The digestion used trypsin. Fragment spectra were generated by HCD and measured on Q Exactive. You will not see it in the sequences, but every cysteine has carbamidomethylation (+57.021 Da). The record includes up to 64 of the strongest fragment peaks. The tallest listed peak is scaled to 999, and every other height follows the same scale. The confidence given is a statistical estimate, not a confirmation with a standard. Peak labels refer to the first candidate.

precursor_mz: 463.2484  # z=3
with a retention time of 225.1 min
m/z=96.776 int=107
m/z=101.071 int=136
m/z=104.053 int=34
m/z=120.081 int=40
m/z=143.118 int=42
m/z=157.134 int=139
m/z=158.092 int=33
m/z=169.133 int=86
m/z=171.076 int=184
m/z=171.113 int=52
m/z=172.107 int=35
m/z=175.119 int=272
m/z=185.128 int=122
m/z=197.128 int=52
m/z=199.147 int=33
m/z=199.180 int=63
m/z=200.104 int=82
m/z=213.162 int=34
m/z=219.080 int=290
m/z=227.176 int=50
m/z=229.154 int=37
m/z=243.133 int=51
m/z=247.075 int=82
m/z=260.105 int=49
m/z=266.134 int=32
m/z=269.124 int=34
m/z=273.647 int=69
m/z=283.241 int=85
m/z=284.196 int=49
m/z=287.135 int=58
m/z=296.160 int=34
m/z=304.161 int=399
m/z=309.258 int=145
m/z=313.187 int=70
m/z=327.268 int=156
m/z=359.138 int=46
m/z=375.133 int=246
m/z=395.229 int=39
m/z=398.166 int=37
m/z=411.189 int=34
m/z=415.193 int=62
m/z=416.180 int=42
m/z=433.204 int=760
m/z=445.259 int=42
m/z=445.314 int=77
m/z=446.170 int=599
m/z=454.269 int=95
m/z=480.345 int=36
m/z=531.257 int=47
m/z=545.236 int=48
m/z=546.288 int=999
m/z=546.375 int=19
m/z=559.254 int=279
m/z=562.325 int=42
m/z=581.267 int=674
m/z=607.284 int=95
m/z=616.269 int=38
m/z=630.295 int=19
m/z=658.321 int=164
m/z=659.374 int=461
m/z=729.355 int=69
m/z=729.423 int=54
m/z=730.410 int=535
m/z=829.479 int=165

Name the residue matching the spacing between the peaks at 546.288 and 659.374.
The separation is 113.086, consistent with leucine or isoleucine (L/I) at residue mass 113.084.

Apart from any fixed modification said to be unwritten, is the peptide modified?
No.

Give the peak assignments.
imm Q (101.071), imm M (104.053), internal-VA-CO (143.118), internal-AI-CO (157.134), y1-NH3 (158.092), internal-VA (171.113), internal-QA-CO (172.107), y1 (175.119), internal-AI (185.128), internal-LL-CO (199.180), internal-QA (200.104), internal-IV (213.162), a2 (219.080), internal-LL (227.176), internal-LE (243.133), b2 (247.075), internal-MQ (260.105), y4(2+) (273.647), internal-AIV (284.196), y2-NH3 (287.135), y2 (304.161), internal-QAI (313.187), b3 (375.133), y3-H2O (415.193), y3-NH3 (416.180), y3 (433.204), b4 (446.170), a5 (531.257), y4 (546.288), b5 (559.254), y10-H2O(2+) (562.325), b6 (658.321), y5 (659.374), b7 (729.355), y6 (730.410), y7 (829.479)

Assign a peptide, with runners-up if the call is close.
DMQAIVALLEER, 0.99

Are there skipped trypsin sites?
Missed sites: 0.

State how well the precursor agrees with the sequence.
Error in ppm: +4.1 (calculated m/z 463.2465).

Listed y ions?
y1, y2, y3, y4, y5, y6 and y7.